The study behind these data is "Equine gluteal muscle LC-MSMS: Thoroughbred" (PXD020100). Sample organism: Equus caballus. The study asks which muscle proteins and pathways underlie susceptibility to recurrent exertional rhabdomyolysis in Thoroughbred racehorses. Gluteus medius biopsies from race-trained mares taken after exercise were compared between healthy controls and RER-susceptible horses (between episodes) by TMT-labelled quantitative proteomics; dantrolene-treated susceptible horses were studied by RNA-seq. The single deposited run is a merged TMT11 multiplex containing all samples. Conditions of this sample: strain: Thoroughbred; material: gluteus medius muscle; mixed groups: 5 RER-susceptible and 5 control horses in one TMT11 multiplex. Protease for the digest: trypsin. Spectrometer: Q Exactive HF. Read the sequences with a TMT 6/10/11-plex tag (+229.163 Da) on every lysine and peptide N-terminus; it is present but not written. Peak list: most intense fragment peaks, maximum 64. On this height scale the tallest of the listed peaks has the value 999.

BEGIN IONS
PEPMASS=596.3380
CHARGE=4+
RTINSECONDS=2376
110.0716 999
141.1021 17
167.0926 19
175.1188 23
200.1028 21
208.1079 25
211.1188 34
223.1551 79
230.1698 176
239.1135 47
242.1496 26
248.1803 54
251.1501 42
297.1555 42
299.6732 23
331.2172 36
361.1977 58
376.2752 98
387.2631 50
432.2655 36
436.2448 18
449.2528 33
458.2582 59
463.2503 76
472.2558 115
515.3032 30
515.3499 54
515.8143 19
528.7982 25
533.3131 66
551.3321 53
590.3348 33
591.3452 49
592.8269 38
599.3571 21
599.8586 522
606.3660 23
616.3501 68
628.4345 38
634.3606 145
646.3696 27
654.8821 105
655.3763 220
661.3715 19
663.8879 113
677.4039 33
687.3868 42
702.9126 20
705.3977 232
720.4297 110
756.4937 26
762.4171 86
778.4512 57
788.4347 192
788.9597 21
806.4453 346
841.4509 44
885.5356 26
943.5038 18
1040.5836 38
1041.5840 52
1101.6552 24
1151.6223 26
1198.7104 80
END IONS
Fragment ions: 110.0716 is Imm-H, 599.8586 is y8 2+, 806.4453 is b6, 705.3977 is b5, 655.3763 is y9-NH3 2+, 788.4347 is b6-H2O, 230.1698 is intact tag, 634.3606 is b4, 472.2558 is b7 2+, 663.8879 is y9 2+, 720.4297 is y10 2+, 654.8821 is y9-H2O 2+, 376.2752 is y1, 1198.7104 is y8, 223.1551 is internal HI-CO, 463.2503 is b7-H2O 2+, 616.3501 is b4-H2O, 533.3131 is b3, 778.4512 is a6, 515.3499 is y2-NH3, 551.3321 is y7 2+, 387.2631 is y4 2+, 591.3452 is y8-NH3 2+, 239.1135 is internal TH, 297.1555 is internal QPA, 687.3868 is b5-H2O, 251.1501 is internal HI, 628.4345 is y3-NH3, 592.8269 is b9 2+, 432.2655 is b2, 331.2172 is b1, 211.1188 is internal TH-CO, 677.4039 is a5, 515.3032 is b3-H2O, 756.4937 is y4-NH3, 242.1496 is internal IQ, 885.5356 is y5-NH3, 528.7982 is b8 2+, 1101.6552 is y7, 606.3660 is a4, 200.1028 is internal AQ, 788.9597 is y11 2+, 515.8143 is y6 2+, 943.5038 is b7
Leading candidate: TTTTATHIQPAQEQIRK (very strong, 99%)
Precursor mass error: -8.5 ppm
Intensity explained: 87%
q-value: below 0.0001
Taxon: Equus caballus
Observed mass: 2381.323 Da
Order not fixed by the main ion series: Q12-E13, Q14-R16